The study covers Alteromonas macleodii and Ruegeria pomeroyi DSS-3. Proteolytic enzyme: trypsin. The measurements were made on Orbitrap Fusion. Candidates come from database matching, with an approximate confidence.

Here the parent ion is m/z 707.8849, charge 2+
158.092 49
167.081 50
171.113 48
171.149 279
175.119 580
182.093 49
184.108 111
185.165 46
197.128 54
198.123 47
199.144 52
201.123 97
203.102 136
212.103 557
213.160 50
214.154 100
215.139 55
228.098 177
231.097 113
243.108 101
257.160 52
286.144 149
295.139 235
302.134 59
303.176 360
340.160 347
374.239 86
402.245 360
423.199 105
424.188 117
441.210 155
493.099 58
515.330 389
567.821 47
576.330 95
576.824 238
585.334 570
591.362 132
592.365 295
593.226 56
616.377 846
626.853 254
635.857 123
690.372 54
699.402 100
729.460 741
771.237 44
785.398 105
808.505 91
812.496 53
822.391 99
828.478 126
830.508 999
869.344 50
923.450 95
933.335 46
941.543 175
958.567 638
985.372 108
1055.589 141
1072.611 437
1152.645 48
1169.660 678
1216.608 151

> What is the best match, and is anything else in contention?
GSTPNQTLTLVQR (99%)

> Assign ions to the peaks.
{"y1": 175.119, "y2": 303.176, "y3": 402.245, "y4": 515.330, "y5": 616.377, "y6": 729.460, "y7": 830.508, "y8": 958.567, "y9": 1072.611, "y10": 1169.660, "y10++": 585.334, "y11++": 635.857, "y1-NH3": 158.092, "y7-H2O": 812.496, "y8-NH3": 941.543, "y9-NH3": 1055.589, "y10-NH3": 1152.645, "y10-H2O++": 576.330, "y10-NH3++": 576.824, "y11-H2O++": 626.853, "b3-H2O": 228.098, "internal-PN-CO": 184.108, "internal-LV-CO": 185.165, "internal-TL-H2O": 197.128, "internal-PN": 212.103, "internal-LV": 213.160, "internal-TL": 215.139, "internal-NQ": 243.108, "internal-PNQ": 340.160, "internal-TPNQ": 441.210}

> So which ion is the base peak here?
Peak m/z 830.508 -> y7: the last 7 residues (TLTLVQR), charge 1+.